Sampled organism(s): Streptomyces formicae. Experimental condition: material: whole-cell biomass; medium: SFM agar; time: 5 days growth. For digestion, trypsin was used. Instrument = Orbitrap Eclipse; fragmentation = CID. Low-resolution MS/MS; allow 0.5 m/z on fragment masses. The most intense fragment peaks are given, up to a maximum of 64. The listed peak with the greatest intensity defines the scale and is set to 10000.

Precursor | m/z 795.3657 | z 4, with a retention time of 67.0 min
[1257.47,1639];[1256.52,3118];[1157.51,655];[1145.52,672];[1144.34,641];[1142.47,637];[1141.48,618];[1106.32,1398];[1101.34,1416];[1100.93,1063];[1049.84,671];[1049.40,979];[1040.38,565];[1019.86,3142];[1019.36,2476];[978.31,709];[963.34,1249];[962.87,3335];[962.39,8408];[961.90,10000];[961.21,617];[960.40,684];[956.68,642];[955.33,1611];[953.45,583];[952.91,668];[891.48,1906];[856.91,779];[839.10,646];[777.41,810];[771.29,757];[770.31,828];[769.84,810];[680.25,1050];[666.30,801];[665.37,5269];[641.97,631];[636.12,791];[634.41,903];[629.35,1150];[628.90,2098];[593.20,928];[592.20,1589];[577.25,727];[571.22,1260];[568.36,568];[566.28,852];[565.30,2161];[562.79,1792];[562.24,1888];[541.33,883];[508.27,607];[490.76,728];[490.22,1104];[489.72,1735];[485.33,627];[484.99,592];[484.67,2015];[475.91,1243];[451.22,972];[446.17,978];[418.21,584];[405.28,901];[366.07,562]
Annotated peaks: 451.22 [y1 +K(tmtpro)], 508.27 [y2 +G], 565.30 [y3 +G], 680.25 [y4 +D], 484.99 [y6(2+) +C(cam)Q], 541.33 [y7(2+) +I], 634.41 [y9(2+) +DA], 770.31 [y12(2+) +GDV], 961.90 [y16(2+)], 1019.86 [y17(2+) +D], 1101.34 [y18(2+) +Y], 1144.34 [y19(2+) +S], 418.21 [b1 +(tmtpro)-L], 665.37 [b3 +SC(cam)], 891.48 [b5 +PE], 978.31 [b6 +S], 1141.48 [b7 +Y], 1256.52 [b8 +D], 956.68 [b15(2+)], 1049.40 [b17(2+) +DA], 1106.32 [b18(2+) +I], 952.91 [y16-H2O(2+)], 960.40 [b6-H2O], 1040.38 [b17-H2O(2+)], 566.28 [y3 iso1], 666.30 [b3 iso1]
Sequence: (tmtpro)-LSC(cam)PESYDPDGDGDVDAIC(cam)QDGGK(tmtpro)
Confidence: 99%
Modifications: a TMTpro tag on the N-terminus, carbamidomethylation on C3, carbamidomethylation on C19 and a TMTpro tag on K24
Chemical formula: C119[13C]14H206N30[15N]4O51S2
Calculated monoisotopic mass: 3177.4364 Da
Precursor error: -0.8 ppm
Matched intensity: 45%
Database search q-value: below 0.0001
From protein: Secreted subtilisin-like protease (KY5_1731, A0A291Q4X0)
Taxon: Streptomyces formicae
Stretches of unproven order: S2-C3, P4-E5, P9-D12, G13-V15, D16-A17, C19-Q20